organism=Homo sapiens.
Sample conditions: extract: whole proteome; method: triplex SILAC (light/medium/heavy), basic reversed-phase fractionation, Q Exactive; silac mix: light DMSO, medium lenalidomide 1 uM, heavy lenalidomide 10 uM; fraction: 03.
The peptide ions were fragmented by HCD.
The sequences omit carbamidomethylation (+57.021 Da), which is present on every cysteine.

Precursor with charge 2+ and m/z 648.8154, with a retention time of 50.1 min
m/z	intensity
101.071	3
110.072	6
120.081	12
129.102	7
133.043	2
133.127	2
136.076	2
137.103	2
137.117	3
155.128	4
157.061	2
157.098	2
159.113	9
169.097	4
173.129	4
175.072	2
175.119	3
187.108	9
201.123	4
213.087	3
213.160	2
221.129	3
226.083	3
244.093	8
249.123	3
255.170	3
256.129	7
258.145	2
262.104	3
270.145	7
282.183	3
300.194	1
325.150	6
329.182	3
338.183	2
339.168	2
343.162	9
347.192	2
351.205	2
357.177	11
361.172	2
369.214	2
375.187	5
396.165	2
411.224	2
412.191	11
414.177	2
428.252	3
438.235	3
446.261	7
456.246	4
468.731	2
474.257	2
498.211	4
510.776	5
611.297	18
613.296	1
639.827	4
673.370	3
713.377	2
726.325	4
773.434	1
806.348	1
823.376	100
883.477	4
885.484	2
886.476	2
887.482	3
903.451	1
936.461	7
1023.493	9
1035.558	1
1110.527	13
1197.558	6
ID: VSSSLPDICYR, 0.99
Matched intensity: 67% | Bond coverage: 10 of 10 | Protein match: CCHC-type zinc finger nucleic acid binding protein (CNBP, P62633) | Protein positions: 46-56 | Protein's organism: Homo sapiens
Matched peaks: imm C(cam) (133.043), imm Y (136.076), internal SS-H2O (157.061), a2 (159.113), b2-H2O (169.097), internal SL-CO (173.129), internal SS (175.072), y1 (175.119), b2 (187.108), internal SL (201.123), internal PD (213.087), internal SSS-H2O (244.093), b3-H2O (256.129), internal SSS (262.104), y2 (338.183), b4-H2O (343.162), b4 (361.172), internal SSSL (375.187), y6(2+) (412.191), a5 (446.261), b5-H2O (456.246), y7(2+) (468.731), b5 (474.257), y3 (498.211), y4 (611.297), y5 (726.325), y6-NH3 (806.348), y6 (823.376), y7 (936.461), y8 (1023.493), y9 (1110.527), y10 (1197.558)